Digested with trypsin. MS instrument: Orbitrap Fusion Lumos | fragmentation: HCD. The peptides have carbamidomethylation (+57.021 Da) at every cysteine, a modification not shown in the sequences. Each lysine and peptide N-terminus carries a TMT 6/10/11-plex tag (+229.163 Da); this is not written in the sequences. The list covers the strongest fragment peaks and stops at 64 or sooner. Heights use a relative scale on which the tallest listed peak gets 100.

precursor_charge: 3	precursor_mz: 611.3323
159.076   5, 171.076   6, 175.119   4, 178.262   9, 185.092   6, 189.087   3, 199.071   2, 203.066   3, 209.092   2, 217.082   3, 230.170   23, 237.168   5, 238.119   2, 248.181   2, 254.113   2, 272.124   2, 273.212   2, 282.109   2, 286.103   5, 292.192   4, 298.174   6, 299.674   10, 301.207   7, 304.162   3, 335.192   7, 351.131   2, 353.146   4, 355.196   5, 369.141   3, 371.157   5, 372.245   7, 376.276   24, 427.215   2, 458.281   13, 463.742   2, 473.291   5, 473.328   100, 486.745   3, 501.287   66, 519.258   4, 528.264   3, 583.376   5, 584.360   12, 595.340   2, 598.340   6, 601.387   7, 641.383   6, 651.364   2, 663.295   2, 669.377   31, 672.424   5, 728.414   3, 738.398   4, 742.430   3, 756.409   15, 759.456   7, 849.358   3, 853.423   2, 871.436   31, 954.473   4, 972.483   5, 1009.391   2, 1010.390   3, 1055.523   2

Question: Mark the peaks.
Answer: 376.276 y(1), 473.328 y(2), 237.168 y(2)(2+), 601.387 y(3), 672.424 y(4), 759.456 y(5), 301.207 b(1), 372.245 b(2), 501.287 b(3), 598.340 b(4), 669.377 b(5), 756.409 b(6), 871.436 b(7), 972.483 b(8), 583.376 y(3)-H2O, 584.360 y(3)-NH3, 742.430 y(5)-NH3, 651.364 b(5)-H2O, 738.398 b(6)-H2O, 853.423 b(7)-H2O, 954.473 b(8)-H2O, 1055.523 b(9)-H2O, 273.212 a(1), 473.291 a(3), 641.383 a(5), 728.414 a(6), 159.076 int AS, 171.076 int TS-H2O, 189.087 int TS, 199.071 int DT-H2O, 203.066 int SD, 217.082 int DT, 371.157 int PASD, 230.170 intact tag

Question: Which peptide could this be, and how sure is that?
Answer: AAEPASDTTSAQPK
Confidence: secure

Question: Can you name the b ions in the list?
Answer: b1, b2, b3, b4, b5, b6, b7 and b8.

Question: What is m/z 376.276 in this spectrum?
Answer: Identity of m/z 376.276: y(1) - the last residue (K), charge 1+.